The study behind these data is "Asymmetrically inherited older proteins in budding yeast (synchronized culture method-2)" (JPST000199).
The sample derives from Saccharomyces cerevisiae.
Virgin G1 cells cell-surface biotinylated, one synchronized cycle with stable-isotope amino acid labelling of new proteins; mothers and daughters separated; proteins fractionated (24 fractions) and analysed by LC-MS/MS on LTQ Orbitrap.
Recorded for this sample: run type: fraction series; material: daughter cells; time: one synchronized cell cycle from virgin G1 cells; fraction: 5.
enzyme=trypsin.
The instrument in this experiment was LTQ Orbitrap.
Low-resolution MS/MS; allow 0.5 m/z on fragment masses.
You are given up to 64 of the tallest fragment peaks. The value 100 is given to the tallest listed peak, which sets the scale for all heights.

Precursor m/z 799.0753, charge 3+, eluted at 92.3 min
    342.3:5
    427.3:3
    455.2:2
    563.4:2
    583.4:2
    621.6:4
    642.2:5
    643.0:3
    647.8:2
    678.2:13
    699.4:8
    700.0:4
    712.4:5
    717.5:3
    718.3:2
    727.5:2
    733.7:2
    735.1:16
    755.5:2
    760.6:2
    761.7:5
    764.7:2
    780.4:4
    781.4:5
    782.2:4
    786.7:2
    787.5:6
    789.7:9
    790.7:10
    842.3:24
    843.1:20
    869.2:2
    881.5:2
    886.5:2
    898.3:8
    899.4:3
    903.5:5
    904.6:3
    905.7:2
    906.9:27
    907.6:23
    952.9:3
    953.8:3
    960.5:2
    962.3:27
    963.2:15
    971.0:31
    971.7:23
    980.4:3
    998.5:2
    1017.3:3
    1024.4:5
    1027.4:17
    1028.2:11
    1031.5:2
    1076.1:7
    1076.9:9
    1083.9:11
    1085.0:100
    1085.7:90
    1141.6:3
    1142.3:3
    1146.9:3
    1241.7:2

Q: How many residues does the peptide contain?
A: 20 residues in total.

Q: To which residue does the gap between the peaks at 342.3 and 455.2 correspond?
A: The separation is 112.9, consistent with leucine or isoleucine (L/I) at residue mass 113.1.

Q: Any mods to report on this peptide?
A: Yes; carbamidomethylation on C11 and a heavy SILAC label on K20.

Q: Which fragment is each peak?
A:
699.4 → y11^2+
735.1 → y12^2+
842.3 → y14^2+
906.9 → y15^2+
971.0 → y16^2+
1027.4 → y17^2+
1085.0 → y18^2+
1141.6 → y19^2+
342.3 → b3
455.2 → b4
583.4 → b5
712.4 → b6
998.5 → b9
881.5 → y7-H2O
781.4 → b7-H2O
980.4 → b9-H2O
962.3 → y16-H2O^2+ or y16-NH3^2+

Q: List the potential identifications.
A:
* IIDIQESQANC(+57.02)SHFFIEPLK(+6.02) (0.99)